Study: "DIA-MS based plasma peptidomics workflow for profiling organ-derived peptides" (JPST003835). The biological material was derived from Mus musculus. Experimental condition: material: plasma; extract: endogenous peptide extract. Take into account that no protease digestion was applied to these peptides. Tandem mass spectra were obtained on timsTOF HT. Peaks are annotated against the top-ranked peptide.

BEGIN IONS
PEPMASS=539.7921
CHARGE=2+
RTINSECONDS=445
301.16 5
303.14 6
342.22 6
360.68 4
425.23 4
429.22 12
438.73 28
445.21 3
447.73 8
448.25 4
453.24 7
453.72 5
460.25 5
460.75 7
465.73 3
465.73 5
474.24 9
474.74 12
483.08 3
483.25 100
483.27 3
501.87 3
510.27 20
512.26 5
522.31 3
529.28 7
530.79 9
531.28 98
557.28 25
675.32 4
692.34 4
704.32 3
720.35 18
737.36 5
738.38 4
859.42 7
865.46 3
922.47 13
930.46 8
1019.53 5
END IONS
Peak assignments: 522.31: y4+, 865.46: y7+ +SQQ, 922.47: y8+ +G, 301.16: b3+ +RGS, 429.22: b4+ +Q, 557.28: b5+ +Q, 720.35: b6+ +Y, 360.68: b6++, 438.73: b7++ +R, 474.24: b8++ +A, 342.22: y3-NH3+, 859.42: b7-NH3+, 930.46: b8-NH3+, 465.73: b8-NH3++, 529.28: a5+, 530.79: prec-H2O++, 531.28: prec-NH3++
Best hit: RGSQQYRAL
Match probability: 99%
Not ruled out: none
Mods: none
Share of listed intensity explained: 54%
Bonds covered: 8 of 8
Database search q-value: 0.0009
Measured neutral mass: 1077.570 Da
Residues the ladder does not order: none